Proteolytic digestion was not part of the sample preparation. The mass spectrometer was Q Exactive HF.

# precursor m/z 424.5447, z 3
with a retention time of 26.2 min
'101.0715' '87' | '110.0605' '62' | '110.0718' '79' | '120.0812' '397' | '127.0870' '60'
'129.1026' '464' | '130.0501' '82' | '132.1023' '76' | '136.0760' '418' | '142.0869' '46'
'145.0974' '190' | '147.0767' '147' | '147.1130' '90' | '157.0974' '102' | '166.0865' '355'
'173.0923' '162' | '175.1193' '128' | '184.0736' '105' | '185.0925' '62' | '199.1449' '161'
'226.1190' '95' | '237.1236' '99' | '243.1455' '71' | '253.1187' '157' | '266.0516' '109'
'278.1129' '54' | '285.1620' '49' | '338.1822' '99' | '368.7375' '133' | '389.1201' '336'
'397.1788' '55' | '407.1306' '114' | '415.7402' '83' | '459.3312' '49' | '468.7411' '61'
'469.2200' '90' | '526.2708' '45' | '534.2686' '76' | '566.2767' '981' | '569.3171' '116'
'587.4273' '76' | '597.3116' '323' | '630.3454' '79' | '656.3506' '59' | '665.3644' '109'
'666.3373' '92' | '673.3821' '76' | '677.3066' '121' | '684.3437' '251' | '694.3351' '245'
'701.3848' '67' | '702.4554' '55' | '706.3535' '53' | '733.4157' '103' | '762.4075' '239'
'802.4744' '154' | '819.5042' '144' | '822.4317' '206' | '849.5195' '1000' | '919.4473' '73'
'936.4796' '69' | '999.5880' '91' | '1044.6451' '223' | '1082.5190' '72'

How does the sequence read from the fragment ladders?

In neutral form, the 3+ precursor at m/z 424.5447 has a mass of 1270.612 Da.

Beginning at water plus a proton (19.018), read the y ions from the C-terminus:
y1 175.1193: +156.1015 = R
y2 338.1822: +163.0629 = Y
y3 469.2200: +131.0378 = M
y4 566.2767: +97.0567 = P
y5 694.3351: +128.0584 = Q
y6 822.4317: +128.0966 = K
y7 936.4796: +114.0479 = N
Difference between MH+ and the last y ion: 335.14 = a gap that this step does not resolve

The b series is read from the N-terminus and starts from a proton (1.007):
b2 173.0923: +172.0850 = perhaps A + T (order unknown)
b ion 706.3535: +533.2612 = a gap that this step does not resolve

Between the cleavages of b 173.0923 and y 936.4796, by the precursor mass: 163.05 = Y

That gives (172.0850 Da)YNKQPMYR; these steps do not settle the rest.

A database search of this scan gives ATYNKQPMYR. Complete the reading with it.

172.0850 Da is AT, whose residues add up to 172.085.
The peptide's calculated mass is 1270.613 Da.

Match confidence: 99%
Fragment matches:
y1 175.1193
y2 338.1822
y3 469.2200
y4 566.2767
y5 694.3351
y6 822.4317
y7 936.4796
y7++ 468.7411
b2 173.0923
b6 706.3535
y5-NH3 677.3066
y7-NH3 919.4473
y8-NH3 1082.5190
a2 145.0974
int YNKQ 534.2686
imm. Q 101.0715
imm. Y 136.0760